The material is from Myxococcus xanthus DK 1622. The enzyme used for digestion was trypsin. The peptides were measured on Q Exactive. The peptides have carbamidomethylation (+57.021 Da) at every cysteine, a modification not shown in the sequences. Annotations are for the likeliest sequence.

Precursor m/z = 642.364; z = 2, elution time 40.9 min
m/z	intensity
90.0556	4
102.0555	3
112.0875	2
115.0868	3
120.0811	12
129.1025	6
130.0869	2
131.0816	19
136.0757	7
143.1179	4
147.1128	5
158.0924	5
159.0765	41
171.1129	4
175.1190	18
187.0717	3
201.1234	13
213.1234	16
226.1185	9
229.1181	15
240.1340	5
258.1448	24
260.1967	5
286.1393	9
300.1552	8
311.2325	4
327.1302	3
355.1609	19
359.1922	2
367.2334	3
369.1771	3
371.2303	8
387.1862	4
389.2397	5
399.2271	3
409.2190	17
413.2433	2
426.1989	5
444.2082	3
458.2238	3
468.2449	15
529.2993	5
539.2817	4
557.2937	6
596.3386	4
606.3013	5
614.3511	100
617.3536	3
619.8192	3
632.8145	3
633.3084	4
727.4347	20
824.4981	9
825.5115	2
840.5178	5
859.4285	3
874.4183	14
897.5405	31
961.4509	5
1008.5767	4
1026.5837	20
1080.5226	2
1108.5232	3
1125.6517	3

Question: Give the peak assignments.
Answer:
147.1128,y1 +K
260.1967,y2 +L
389.2397,y3 +E
614.3511,y5 +PQ
727.4347,y6 +I
840.5178,y7 +L
897.5405,y8 +G
1026.5837,y9 +E
1125.6517,y10 +V
159.0765,b2 +SA
258.1448,b3 +V
387.1862,b4 +E
444.2082,b5 +G
557.2937,b6 +L
129.1025,y1-18
130.0869,y1-17
371.2303,y3-18
596.3386,y5-18
1008.5767,y9-18
240.1340,b3-18
369.1771,b4-18
426.1989,b5-18
539.2817,b6-18
131.0816,a2
359.1922,a4
529.2993,a6
143.1179,int. AV-28
171.1129,int. AV
187.0717,int. EG
201.1234,int. VE-28
226.1185,int. PQ
229.1181,int. VE
286.1393,int. VEG
300.1552,int. AVE
355.1609,int. PQE
399.2271,int. VEGL
468.2449,int. IPQE
102.0555,Imm-E

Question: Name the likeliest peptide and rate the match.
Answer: SAVEGLIPQELK
Assignment confidence: very high, 99%

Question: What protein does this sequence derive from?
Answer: Cell division protein FtsK (MXAN_5187, Q1D1Y3), residues 162 to 173.